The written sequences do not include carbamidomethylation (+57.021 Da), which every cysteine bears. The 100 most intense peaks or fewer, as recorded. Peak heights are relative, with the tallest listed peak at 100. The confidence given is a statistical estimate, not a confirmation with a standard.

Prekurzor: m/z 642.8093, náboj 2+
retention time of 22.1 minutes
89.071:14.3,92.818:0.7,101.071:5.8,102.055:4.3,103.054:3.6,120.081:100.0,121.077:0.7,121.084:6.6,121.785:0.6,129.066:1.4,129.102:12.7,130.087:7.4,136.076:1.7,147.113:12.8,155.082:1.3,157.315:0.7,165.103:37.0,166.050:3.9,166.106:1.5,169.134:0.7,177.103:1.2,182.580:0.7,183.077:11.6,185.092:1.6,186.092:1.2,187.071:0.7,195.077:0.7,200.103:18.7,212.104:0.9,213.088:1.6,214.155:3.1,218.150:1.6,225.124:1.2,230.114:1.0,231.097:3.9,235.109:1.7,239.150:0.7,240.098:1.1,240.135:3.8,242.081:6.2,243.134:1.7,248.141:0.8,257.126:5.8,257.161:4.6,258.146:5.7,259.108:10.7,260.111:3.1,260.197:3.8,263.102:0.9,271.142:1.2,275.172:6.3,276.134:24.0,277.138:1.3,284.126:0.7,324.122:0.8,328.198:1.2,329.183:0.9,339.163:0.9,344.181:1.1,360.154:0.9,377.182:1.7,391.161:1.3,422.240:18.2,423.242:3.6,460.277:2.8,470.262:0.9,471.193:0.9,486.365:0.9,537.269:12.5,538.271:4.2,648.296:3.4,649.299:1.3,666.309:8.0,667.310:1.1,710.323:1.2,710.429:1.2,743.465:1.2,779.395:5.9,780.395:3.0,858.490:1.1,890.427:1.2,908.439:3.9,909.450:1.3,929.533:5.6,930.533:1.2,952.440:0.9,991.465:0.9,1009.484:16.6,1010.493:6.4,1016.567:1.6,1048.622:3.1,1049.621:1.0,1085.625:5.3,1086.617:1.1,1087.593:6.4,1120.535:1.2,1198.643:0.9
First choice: FQTEIEDFQK, 99%
Calculated mass: 1283.6034 Da
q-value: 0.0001
Order not fixed by the main ion series: F1-Q2
Peak assignments:
147.113: y1 +K
275.172: y2 +Q
422.240: y3 +F
537.269: y4 +D
666.309: y5 +E
779.395: y6 +I
908.439: y7 +E
1009.484: y8 +T
276.134: b2 +FQ
377.182: b3 +T
129.102: y1-H2O
130.087: y1-NH3
257.161: y2-H2O
258.146: y2-NH3
648.296: y5-H2O
890.427: y7-H2O
991.465: y8-H2O
259.108: b2-NH3
360.154: b3-NH3
248.141: a2
212.104: internal QT-H2O
213.088: internal TE-H2O
225.124: internal EI-H2O
230.114: internal QT
231.097: internal TE
235.109: internal DF-CO
243.134: internal EI
263.102: internal DF
344.181: internal TEI
391.161: internal DFQ
101.071: immonium Q
102.055: immonium E
120.081: immonium F
121.084: immonium F 13C
260.111: b2-NH3 13C
277.138: b2 13C
423.242: y3 13C
538.271: y4 13C
649.299: y5-H2O 13C
667.310: y5 13C
780.395: y6 13C
909.450: y7 13C
1010.493: y8 13C
Likely also present: AQGVADAIVIEAK (2+), giving b2 200.103, y2 218.150, b3 257.126, y4 460.277, y7 743.465, y8 858.490, y9 929.533, y11 1085.625

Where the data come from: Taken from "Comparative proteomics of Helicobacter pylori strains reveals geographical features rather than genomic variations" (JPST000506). Recorded for this sample: organism: Helicobacter pylori. Enzymatic digestion was performed using trypsin.